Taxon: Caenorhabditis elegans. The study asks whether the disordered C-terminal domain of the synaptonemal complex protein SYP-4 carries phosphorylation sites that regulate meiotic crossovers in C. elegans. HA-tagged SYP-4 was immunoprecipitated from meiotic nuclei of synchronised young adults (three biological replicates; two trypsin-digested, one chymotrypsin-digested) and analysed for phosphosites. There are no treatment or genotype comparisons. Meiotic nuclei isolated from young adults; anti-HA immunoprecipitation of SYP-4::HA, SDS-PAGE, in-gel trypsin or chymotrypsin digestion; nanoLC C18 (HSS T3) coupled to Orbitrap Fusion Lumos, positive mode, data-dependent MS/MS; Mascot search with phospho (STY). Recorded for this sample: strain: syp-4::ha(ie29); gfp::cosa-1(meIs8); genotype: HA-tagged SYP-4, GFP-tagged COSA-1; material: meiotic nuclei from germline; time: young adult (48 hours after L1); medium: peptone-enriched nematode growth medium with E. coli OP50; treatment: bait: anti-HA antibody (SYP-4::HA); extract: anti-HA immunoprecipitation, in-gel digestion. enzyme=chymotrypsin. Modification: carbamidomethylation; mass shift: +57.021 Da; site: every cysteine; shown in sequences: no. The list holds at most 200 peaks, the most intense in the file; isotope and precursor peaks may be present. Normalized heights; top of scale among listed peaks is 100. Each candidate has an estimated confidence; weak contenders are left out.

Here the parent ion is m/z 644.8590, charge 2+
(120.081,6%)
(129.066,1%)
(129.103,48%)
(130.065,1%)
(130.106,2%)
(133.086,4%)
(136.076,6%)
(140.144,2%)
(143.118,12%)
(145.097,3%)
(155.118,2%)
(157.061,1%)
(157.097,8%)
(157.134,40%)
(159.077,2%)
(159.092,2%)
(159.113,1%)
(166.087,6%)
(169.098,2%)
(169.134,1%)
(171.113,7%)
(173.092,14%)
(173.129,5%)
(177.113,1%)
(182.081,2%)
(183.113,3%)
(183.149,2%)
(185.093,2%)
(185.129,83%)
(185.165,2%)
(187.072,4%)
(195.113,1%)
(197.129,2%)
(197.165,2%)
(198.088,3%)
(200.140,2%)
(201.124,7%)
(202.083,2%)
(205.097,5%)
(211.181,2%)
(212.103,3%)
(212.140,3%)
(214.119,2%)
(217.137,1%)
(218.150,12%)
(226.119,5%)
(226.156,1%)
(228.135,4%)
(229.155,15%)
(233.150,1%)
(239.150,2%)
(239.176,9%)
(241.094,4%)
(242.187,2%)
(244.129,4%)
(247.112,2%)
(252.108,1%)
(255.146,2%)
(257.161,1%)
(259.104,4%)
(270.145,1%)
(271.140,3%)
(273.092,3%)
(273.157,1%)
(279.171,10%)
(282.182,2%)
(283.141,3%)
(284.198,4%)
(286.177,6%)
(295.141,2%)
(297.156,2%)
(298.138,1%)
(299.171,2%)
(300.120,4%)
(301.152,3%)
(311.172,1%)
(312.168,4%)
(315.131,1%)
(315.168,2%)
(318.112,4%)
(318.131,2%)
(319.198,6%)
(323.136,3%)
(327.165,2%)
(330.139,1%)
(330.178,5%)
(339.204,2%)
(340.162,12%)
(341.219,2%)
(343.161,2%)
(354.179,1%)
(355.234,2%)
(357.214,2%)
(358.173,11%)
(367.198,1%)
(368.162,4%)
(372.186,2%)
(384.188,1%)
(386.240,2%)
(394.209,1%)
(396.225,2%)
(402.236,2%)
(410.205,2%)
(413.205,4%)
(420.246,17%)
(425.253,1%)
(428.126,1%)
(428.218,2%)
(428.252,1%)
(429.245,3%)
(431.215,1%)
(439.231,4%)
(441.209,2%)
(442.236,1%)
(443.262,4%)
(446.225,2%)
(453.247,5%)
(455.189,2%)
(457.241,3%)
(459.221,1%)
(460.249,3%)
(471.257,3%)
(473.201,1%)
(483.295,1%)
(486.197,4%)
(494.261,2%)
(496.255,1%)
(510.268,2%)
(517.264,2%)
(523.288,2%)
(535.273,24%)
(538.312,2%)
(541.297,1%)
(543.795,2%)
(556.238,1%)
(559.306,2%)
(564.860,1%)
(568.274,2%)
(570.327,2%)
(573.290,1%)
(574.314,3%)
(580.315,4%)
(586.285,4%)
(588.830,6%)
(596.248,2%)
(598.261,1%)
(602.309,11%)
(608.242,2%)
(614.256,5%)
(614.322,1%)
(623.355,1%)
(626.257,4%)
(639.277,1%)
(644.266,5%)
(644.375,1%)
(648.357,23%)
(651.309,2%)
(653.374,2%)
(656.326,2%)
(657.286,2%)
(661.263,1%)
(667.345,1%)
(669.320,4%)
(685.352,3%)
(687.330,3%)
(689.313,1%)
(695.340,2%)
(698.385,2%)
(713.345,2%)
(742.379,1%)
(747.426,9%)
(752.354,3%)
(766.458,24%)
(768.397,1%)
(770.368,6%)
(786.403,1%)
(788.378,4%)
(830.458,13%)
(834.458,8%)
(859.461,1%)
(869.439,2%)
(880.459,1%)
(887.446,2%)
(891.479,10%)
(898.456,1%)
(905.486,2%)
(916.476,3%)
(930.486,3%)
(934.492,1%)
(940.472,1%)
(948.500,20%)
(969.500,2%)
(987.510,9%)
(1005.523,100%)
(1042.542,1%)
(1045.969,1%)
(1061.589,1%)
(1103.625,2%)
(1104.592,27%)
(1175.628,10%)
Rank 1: IAVGGGSVIDTTKA
Probability: 0.99
Modifications: none
Precursor error: +0.0 ppm
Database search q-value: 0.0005
Protein's organism: Caenorhabditis elegans
Observed mass: 1287.703 Da
Termini: one end was not made by the enzyme
Residues whose order the peaks leave open: K13-A14
Marked peaks: internal-VG-CO (129.103) | internal-VG-CO+i (130.106) | internal-AV-CO (143.118) | internal-VG (157.097) | a2 (157.134) | internal-AV (171.113) | b2 (185.129) | y2-H2O (200.140) | y2-NH3 (201.124) | internal-GGS (202.083) | internal-VGG (214.119) | y2 (218.150) | internal-GSV-H2O (226.119) | internal-AVG (228.135) | internal-GSV (244.129) | internal-GGGS (259.104) | internal-VGGG (271.140) | b3 (284.198) | internal-DTT-H2O (300.120) | internal-GGSV (301.152) | internal-DTT (318.131) | y3 (319.198) | b4 (341.219) | internal-GSVI (357.214) | y4-H2O (402.236) | y4 (420.246) | internal-IDTT (431.215) | internal-DTTK (446.225) | y11-H2O(2+) (494.261) | y5-H2O (517.264) | y5 (535.273) | y12-H2O(2+) (543.795) | b8-H2O (623.355) | y6 (648.357) | y7 (747.426) | y8 (834.458) | y9 (891.479) | y10-H2O (930.486) | y10 (948.500) | y11-H2O (987.510) | y11 (1005.523) | y12 (1104.592) | y13 (1175.628)